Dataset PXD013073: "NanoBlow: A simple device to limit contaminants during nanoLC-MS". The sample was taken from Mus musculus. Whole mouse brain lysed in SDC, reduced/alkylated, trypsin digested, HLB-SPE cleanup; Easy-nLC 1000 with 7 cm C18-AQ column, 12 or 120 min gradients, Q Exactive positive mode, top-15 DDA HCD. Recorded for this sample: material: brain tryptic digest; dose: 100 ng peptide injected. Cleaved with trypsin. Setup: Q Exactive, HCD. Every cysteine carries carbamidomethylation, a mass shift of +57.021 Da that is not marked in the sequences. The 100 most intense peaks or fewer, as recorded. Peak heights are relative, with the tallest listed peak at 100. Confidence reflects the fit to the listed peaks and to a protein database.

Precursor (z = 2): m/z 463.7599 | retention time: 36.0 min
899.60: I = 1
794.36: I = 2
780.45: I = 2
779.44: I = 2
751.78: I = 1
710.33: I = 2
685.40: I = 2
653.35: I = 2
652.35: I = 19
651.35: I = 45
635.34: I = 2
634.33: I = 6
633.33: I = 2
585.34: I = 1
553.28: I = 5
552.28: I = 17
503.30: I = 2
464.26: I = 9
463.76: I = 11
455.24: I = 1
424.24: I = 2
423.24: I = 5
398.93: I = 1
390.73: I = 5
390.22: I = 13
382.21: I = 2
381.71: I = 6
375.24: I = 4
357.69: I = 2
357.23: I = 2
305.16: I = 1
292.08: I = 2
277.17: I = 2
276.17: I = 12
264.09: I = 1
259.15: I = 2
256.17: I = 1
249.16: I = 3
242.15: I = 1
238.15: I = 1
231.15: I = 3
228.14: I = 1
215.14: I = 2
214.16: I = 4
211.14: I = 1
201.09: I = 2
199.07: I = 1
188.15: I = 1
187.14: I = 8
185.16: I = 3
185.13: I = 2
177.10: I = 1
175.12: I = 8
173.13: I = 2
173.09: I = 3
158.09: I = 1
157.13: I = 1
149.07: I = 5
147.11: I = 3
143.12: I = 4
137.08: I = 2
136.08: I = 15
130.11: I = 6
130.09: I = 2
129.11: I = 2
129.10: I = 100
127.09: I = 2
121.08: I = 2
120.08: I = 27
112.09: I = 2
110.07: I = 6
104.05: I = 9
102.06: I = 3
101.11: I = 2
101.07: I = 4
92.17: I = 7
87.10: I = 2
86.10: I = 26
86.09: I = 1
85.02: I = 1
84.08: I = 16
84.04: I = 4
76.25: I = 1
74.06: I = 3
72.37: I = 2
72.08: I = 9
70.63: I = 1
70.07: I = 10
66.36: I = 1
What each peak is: y1 +R = 175.12, y3 +TF = 423.24, y4 +E = 552.28, y5 +V = 651.35, y6 +K = 779.44, y6++ = 390.22, b2 +FK = 276.17, b3 +V = 375.24, y1-NH3 = 158.09, y2-NH3 = 305.16, y5-H2O = 633.33, y6-NH3++ = 381.71, b2-NH3 = 259.15, b3-H2O = 357.23, prec-NH3++ = 455.24, prec++ = 463.76, imm. V = 72.08, imm. T = 74.06, imm. E-H2O = 84.04, imm. K-NH3 = 84.08, imm. K = 101.11, imm. E = 102.06, imm. R-NH3 = 112.09, imm. F = 120.08, imm. F isotope = 121.08, b2 isotope = 277.17, y6-NH3++ isotope = 382.21, y6++ isotope = 390.73, prec++ isotope = 464.26, y5 isotope = 652.35, y5 2nd isotope = 653.35
Peptide candidates:
#1 FKVETFR 0.99
Formula: C44H67N11O11; Precursor error: +3.3 ppm; Intensity explained: 45%; Backbone bonds with an ion: 5 of 6; Protein match: Phosphatidylethanolamine-binding protein 1 (Pebp1, P70296); Position in protein: 149-155; Neutral mass: 925.505 Da; Stretches of unproven order: T5-F6